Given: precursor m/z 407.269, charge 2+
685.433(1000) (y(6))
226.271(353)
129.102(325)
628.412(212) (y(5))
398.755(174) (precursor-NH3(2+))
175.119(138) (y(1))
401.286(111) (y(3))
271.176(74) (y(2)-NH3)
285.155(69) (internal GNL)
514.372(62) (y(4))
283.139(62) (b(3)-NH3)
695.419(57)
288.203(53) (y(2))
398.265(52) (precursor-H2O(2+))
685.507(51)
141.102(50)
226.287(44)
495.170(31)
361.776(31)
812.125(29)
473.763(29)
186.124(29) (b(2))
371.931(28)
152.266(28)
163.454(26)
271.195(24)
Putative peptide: KGNLIIR
Probability: 0.99
Molecular formula: C36H68N12O9; Intensity explained: 65%; Bonds covered: 6 of 6; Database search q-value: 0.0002; Precursor neutral mass: 812.523 Da; Order not fixed by the main ion series: none

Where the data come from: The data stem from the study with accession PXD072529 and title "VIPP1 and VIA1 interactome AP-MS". The study's record names Synechocystis sp. PCC 6803 and Chlamydomonas reinhardtii. Digitonin lysis, anti-VIPP1 (Protein A Dynabeads) or anti-FLAG M2 immunoprecipitation, SDS-PAGE, in-gel reduction, alkylation and trypsin digestion; nano-LC C18 with Orbitrap Exploris 480 FAIMS DDA or Orbitrap Astral DIA. Sample details: extract: co-immunoprecipitation eluate, in-gel trypsin digest. Cleavage enzyme: trypsin. Peptides were fragmented with HCD.